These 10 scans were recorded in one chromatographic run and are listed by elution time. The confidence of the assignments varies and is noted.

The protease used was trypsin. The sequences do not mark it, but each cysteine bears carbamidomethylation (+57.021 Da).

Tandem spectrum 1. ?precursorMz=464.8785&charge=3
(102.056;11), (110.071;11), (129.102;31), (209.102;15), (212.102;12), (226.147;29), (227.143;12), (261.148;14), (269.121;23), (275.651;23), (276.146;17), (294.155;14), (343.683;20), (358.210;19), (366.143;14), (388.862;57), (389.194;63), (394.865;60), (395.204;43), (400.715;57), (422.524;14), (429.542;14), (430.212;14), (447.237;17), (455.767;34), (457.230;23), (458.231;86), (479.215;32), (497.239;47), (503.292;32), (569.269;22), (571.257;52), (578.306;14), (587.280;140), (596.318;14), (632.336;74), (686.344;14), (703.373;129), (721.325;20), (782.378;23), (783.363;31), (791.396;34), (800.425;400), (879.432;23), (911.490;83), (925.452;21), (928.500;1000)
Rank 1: no reliable match
Observed mass: 1391.614 Da

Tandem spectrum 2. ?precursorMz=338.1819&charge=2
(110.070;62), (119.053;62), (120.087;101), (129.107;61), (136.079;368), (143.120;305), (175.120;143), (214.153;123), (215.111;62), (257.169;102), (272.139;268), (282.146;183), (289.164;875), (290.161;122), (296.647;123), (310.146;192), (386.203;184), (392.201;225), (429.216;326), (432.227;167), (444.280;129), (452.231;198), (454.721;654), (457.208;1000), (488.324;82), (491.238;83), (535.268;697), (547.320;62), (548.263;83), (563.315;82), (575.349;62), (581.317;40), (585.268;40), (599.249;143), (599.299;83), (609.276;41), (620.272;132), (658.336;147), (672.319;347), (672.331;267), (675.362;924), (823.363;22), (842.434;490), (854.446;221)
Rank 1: none found
Observed mass: 674.349 Da

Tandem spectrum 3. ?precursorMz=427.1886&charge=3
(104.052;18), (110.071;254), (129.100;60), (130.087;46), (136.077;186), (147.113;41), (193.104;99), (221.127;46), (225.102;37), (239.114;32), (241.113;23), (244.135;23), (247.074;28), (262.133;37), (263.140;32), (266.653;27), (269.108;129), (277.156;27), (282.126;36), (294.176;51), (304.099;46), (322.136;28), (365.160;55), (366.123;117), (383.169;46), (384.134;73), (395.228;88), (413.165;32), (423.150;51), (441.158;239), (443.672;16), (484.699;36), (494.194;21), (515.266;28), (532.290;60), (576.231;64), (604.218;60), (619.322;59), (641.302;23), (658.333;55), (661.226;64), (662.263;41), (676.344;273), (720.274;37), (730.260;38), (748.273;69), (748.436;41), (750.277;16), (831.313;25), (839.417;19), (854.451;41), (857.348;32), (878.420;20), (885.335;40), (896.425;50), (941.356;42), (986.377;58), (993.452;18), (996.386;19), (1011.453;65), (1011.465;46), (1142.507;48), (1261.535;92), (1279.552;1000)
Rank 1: unassigned
Observed mass: 1278.544 Da

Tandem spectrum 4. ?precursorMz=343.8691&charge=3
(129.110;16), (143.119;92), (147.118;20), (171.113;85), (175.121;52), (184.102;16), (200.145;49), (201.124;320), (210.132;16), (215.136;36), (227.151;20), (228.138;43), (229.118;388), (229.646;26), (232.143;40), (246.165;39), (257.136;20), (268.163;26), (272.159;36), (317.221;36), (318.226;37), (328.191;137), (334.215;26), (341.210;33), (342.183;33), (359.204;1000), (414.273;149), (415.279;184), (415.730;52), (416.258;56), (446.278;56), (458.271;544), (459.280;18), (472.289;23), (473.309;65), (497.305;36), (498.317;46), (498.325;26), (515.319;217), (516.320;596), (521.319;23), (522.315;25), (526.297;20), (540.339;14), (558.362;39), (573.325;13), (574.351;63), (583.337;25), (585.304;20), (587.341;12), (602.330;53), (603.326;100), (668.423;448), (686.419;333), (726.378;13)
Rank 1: no reliable match
Observed mass: 1028.585 Da

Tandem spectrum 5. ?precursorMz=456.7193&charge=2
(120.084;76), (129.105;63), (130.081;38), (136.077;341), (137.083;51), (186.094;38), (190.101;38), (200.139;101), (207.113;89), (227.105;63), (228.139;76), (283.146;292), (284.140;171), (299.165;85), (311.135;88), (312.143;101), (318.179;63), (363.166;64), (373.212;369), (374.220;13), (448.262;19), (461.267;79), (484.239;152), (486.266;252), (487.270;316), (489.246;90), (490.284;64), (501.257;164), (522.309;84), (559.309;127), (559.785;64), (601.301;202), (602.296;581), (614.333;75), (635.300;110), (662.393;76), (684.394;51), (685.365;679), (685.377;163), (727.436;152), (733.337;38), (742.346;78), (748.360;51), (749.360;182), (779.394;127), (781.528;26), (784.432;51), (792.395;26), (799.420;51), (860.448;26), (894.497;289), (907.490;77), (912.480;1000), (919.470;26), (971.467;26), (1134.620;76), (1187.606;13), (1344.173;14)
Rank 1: YFTCPPK (prob. 0.35) / YFDPANGK picked at isotope +1 (prob. 0.25)
The fragments do not clearly separate these candidates.
Observed mass: 911.424 Da
Assignments under the best match:
imm Y 136.08
imm Y isotope 137.08
a2 283.15
b2 311.14
y4 501.26
y5 602.30
y6 749.36

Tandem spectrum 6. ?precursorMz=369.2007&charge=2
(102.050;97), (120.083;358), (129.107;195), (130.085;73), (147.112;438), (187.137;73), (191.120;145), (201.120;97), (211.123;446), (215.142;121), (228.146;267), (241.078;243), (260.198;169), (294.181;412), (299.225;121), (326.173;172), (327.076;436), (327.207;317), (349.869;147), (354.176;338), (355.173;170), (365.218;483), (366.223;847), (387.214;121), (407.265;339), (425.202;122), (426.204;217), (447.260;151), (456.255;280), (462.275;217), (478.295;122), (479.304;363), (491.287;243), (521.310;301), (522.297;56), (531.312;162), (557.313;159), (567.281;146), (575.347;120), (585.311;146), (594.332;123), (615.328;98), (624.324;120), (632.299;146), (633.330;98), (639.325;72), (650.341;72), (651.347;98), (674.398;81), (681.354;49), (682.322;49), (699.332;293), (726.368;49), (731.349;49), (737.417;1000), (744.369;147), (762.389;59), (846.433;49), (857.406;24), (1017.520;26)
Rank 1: not identified
Observed mass: 736.387 Da

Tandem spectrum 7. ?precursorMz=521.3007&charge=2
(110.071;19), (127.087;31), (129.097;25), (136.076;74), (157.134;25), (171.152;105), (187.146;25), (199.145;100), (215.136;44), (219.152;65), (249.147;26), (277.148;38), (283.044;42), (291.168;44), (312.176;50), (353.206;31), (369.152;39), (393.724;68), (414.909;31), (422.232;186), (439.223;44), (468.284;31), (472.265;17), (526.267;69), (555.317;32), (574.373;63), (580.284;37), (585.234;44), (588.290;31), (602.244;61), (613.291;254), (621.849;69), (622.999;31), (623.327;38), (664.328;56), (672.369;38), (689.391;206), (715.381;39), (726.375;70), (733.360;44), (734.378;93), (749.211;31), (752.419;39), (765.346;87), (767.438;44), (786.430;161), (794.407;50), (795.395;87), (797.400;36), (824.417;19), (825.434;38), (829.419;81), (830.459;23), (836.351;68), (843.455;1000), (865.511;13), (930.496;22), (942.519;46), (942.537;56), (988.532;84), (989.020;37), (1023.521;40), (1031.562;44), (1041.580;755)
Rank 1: none found
Observed mass: 1040.587 Da

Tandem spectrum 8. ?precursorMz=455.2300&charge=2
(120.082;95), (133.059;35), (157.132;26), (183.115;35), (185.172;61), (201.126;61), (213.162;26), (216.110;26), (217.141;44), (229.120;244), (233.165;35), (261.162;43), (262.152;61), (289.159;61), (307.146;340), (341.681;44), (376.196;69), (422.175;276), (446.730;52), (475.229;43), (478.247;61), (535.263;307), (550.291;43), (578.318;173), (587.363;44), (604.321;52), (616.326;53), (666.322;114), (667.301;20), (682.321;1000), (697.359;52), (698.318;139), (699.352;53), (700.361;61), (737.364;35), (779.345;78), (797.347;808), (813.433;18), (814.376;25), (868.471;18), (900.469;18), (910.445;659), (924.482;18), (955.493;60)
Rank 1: unassigned
Observed mass: 908.445 Da

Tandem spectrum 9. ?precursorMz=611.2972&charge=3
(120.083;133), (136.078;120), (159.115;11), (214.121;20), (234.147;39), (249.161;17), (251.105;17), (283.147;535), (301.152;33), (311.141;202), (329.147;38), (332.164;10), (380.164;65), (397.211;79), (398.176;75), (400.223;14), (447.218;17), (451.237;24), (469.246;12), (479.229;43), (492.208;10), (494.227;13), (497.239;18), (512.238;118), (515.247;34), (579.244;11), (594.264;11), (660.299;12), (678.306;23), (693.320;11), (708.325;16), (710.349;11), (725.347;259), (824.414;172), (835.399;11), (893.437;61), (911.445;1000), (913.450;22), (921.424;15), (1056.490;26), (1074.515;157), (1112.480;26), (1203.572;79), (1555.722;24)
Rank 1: YLESVKPFANEDEYK (prob. 0.45)
Observed mass: 1830.870 Da
Assignments:
imm F 120.08
imm Y 136.08
a2 249.16
b7-H2O(2+) 400.22
y9 1112.48
y13 1555.72

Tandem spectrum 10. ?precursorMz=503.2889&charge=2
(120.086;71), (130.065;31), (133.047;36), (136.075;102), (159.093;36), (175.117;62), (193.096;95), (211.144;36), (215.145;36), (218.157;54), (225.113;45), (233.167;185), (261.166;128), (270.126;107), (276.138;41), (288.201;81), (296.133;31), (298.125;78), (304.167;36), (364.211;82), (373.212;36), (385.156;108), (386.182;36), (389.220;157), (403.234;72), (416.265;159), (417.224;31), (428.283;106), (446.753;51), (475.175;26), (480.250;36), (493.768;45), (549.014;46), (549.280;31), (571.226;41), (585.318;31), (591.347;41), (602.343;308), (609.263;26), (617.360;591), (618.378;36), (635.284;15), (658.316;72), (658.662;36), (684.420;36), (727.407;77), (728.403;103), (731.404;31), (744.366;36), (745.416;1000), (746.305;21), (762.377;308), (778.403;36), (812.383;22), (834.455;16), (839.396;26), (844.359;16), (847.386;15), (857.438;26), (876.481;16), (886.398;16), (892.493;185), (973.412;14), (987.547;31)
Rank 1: LFQLTVER (prob. 0.80)
Observed mass: 1004.563 Da
Assignments:
y1 175.12
a2 233.17
internal FQ 276.14
y2 304.17
y6-H2O(2+) 364.21
y6(2+) 373.21
b3 389.22
y3 403.23
y7(2+) 446.75
y5 617.36
b6-H2O 684.42
y6-H2O 727.41
y6-NH3 728.40
y6 745.42
y7 892.49